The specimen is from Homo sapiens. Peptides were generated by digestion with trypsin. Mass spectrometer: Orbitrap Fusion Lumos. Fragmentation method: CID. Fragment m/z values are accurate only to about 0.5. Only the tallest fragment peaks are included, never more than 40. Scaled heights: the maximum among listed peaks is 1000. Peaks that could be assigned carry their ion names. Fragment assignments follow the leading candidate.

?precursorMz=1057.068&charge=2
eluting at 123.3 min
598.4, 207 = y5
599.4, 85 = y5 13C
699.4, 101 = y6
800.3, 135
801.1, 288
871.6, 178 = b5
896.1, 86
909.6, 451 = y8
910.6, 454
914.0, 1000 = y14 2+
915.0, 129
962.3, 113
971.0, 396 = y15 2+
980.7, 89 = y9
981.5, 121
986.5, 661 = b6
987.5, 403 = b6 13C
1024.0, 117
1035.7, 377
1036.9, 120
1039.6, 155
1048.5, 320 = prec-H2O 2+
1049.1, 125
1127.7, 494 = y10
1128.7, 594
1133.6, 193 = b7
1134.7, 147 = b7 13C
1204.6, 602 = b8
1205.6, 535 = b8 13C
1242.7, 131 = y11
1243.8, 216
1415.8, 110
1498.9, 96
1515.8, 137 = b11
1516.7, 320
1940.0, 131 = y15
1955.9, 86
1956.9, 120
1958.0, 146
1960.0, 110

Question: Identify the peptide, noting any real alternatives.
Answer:
- [+42.0106]-MNPEK[+229.1629]DFAPLTPNIVR (0.99)

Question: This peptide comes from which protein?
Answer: Protein VAC14 homolog (VAC14, Q08AM6), residues 1 to 16.

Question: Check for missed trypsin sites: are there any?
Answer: Yes; the enzyme missed 1, after K5.